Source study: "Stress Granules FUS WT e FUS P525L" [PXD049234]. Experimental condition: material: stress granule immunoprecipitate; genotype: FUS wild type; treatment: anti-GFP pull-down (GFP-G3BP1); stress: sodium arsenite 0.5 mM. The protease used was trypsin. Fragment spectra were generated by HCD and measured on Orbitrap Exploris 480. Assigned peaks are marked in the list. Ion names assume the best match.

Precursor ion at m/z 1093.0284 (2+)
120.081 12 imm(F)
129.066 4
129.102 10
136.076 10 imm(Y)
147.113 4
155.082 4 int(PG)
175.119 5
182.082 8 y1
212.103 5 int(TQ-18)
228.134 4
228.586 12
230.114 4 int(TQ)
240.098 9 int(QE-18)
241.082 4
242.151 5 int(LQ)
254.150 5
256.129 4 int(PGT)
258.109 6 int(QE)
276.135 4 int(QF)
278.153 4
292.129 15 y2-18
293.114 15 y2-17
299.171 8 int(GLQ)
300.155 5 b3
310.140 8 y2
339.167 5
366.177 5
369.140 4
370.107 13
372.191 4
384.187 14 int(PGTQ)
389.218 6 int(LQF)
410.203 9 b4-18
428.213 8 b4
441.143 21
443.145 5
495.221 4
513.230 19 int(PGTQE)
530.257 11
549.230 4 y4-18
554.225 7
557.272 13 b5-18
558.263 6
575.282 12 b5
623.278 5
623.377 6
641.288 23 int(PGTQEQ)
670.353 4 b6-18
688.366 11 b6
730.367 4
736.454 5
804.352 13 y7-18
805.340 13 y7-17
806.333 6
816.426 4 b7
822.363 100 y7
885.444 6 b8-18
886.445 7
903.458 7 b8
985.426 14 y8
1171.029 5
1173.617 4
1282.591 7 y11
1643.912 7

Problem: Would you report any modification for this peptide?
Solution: No, none to report.

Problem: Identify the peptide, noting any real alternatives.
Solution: EGLQFIQSPLSYPGTQEQY (very strong, 99%)

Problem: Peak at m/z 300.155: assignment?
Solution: Ion: b3. m/z: 300.155. Corresponds to the first 3 residues (EGL), charge 1+.

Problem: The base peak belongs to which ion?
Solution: The peak at m/z 822.363 comes from y7, that is, the last 7 residues (PGTQEQY), charge 1+.

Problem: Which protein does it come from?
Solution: Zinc finger CCCH domain-containing protein 7A (ZC3H7A, Q8IWR0), residues 17 to 35.